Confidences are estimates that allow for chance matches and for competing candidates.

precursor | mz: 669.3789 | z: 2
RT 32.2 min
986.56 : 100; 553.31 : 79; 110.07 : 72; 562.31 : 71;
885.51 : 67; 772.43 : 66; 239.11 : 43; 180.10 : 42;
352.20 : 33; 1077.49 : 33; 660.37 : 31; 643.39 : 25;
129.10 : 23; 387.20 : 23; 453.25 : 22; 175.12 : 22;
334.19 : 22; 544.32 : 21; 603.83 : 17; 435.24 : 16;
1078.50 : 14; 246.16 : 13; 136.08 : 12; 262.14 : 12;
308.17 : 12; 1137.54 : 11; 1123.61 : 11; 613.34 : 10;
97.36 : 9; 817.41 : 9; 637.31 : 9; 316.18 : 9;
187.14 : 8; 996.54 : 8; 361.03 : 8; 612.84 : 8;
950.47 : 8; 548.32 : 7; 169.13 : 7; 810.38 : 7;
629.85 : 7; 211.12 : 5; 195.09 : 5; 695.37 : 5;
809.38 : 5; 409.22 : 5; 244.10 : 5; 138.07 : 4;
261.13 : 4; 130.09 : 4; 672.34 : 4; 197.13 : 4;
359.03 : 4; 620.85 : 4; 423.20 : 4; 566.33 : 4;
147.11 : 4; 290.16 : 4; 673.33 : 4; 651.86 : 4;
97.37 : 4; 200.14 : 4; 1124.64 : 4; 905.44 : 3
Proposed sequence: LTHTIEVAQVAR
Reliability: secure, 99%
Chemical formula: C58H100N18O18 | Calculated monoisotopic mass: 1336.7463 Da | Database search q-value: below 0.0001 | Protein match: Deoxyguanosinetriphosphate triphosphohydrolase-like protein (Pden_0927, A1B0J4) | Residues: 63-74 | Species: Paracoccus denitrificans
Ion assignments: Imm-H at 110.07 | y1 at 175.12 | a2 at 187.14 | b2-H2O at 197.13 | int(TH-CO) at 211.12 | int(TH) at 239.11 | y2 at 246.16 | b3-H2O at 334.19 | b3 at 352.20 | b4-H2O at 435.24 | b4 at 453.25 | y5 at 544.32 | b5-H2O at 548.32 | y10-H2O^2 at 553.31 | y10^2 at 562.31 | b5 at 566.33 | y11-H2O^2 at 603.83 | y11^2 at 612.84 | y11^2 isotope at 613.34 | y6 at 643.39 | prec-H2O^2 at 660.37 | b6 at 695.37 | y7 at 772.43 | y8 at 885.51 | y9 at 986.56 | y10 at 1123.61

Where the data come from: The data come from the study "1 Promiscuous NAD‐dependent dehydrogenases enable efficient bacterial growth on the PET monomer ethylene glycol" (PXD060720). In terms of species, the sample is from Paracoccus denitrificans SD1. Conditions of this sample: material: cells. The protein sample was treated with trypsin for digestion. Spectra were acquired by HCD fragmentation; the instrument was Orbitrap Exploris 480.